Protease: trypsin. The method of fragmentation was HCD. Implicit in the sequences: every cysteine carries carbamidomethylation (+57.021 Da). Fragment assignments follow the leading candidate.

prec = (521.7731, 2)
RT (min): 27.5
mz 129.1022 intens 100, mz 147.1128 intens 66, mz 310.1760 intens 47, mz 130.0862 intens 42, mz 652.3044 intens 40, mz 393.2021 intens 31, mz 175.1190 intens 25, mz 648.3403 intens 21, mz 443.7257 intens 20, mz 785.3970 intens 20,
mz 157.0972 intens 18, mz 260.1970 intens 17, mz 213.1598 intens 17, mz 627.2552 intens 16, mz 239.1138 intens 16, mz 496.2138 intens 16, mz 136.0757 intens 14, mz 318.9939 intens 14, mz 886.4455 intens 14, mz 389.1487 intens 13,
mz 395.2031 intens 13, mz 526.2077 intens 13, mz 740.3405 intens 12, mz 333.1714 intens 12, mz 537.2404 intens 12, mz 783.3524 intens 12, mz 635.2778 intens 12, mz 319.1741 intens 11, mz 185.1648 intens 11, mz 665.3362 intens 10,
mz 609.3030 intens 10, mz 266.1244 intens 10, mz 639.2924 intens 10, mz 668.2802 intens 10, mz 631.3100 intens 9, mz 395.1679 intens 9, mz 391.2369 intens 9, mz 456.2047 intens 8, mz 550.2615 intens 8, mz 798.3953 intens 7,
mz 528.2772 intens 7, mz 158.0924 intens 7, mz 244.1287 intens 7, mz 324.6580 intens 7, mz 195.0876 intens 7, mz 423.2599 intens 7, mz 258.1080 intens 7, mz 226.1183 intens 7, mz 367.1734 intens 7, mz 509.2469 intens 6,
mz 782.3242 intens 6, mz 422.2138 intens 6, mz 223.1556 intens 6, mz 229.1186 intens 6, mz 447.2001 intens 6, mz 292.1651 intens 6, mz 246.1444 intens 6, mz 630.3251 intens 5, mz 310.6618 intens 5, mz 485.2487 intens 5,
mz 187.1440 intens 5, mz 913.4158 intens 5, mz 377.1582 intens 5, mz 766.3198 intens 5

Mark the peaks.
147.1128 y1; 260.1970 y2; 391.2369 y3; 648.3403 y5; 785.3970 y6; 393.2021 y6++; 886.4455 y7; 443.7257 y7++; 157.0972 b1; 395.2031 b3; 652.3044 b5; 783.3524 b6; 130.0862 y1-NH3; 630.3251 y5-H2O; 631.3100 y5-NH3; 635.2778 b5-NH3; 766.3198 b6-NH3; 129.1022 a1; 239.1138 int(TH); 258.1080 int(QE); 266.1244 int(HQ); 367.1734 int(THQ); 377.1582 int(HQE-H2O); 389.1487 int(QEM); 395.1679 int(HQE); 496.2138 int(THQE); 526.2077 int(HQEM)

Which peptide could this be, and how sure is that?
[Carbamyl]-ITHQEMIK
Confidence: 99%

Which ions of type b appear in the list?
b1, b3, b5 and b6.